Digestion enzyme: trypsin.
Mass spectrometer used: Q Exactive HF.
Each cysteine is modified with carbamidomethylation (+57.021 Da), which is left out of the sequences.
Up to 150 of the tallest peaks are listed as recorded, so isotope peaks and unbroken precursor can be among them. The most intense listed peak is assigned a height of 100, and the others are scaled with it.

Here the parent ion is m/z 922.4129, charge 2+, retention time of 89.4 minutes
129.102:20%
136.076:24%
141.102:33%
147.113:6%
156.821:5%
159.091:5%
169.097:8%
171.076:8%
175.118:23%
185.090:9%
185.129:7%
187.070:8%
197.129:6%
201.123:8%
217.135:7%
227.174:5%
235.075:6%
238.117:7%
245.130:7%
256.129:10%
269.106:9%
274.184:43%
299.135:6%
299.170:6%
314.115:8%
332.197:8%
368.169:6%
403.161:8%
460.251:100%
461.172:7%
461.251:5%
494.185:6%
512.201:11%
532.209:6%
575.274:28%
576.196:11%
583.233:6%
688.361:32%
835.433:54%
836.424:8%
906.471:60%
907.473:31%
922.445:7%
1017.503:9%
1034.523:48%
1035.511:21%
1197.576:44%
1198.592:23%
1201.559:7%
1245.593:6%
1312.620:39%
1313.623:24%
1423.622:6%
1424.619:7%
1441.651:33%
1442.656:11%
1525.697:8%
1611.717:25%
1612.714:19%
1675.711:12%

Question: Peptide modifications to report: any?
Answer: Affirmative: oxidation on M4.

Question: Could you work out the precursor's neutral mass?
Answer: The neutral mass is 1842.811 Da, from (m/z − 1.00728) × 2.

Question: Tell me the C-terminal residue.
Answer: The residue is arginine (R).

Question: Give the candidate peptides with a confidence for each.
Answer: APSM(+15.99)EDYQAFLDGEVR (99%)

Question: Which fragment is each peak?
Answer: 136.076 immonium Y; 141.102 a2; 169.097 b2; 175.118 y1; 185.090 int PS; 187.070 int GE; 235.075 int SM(+15.99); 238.117 b3-H2O; 256.129 b3; 274.184 y2; 332.197 int AFL; 403.161 b4; 460.251 y4; 461.172 int PSM(+15.99)E; 461.251 y4 isotope; 532.209 b5; 575.274 y5; 576.196 int PSM(+15.99)ED; 583.233 b6-CH4SO; 688.361 y6; 835.433 y7; 836.424 y7 isotope; 906.471 y8; 907.473 y8 isotope; 1017.503 y9-NH3; 1034.523 y9; 1035.511 y9 isotope; 1197.576 y10; 1198.592 y10 isotope; 1312.620 y11; 1313.623 y11 isotope; 1441.651 y12; 1442.656 y12 isotope; 1611.717 y14-CH4SO; 1612.714 y14-CH4SO isotope; 1675.711 y14

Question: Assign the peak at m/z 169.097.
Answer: That's b2 at m/z 169.097, in other words the first 2 residues (AP), charge 1+.

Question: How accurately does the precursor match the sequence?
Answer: Calculated m/z 922.4120 implies an error of +1.0 ppm.

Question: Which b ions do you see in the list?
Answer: b2, b3, b4 and b5.

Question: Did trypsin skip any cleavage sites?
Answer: No missed sites.